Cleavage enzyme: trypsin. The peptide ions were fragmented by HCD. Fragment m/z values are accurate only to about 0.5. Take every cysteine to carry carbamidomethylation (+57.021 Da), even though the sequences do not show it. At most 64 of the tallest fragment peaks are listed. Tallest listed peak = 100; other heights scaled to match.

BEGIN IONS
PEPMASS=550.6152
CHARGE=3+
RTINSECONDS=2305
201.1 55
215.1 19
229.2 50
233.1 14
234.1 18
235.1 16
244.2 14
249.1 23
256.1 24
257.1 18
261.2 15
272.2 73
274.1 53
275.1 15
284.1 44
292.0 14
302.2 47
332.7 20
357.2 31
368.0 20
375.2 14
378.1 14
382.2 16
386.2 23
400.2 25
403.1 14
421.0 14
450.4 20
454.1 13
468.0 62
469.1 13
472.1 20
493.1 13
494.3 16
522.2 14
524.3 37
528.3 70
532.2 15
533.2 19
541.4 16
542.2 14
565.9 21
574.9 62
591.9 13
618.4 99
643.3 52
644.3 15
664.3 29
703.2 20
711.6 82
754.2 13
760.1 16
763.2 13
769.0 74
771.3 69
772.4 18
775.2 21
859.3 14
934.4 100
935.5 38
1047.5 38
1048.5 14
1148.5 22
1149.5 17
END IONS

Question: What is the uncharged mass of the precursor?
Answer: Using (m/z − 1.00728) × 3, the mass is 1648.824 Da.

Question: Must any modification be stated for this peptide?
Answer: No reportable modification.

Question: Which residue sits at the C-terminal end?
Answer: It is arginine (R).

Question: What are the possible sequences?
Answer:
1) IDWSTLYQDQKPR (confidence 0.99)

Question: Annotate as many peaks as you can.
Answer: 272.2 is y2+ +PR, 400.2 is y3+ +K, 528.3 is y4+ +Q, 643.3 is y5+ +D, 771.3 is y6+ +Q, 386.2 is y6++, 934.4 is y7+ +Y, 468.0 is y7++, 1047.5 is y8+ +L, 524.3 is y8++, 1148.5 is y9+ +T, 574.9 is y9++, 618.4 is y10++ +S, 711.6 is y11++ +W, 769.0 is y12++ +D, 229.2 is b2+ +ID, 382.2 is y3-H2O+, 565.9 is y9-H2O++, 201.1 is a2+, 644.3 is y5+ iso1, 772.4 is y6+ iso1, 935.5 is y7+ iso1, 1048.5 is y8+ iso1, 1149.5 is y9+ iso1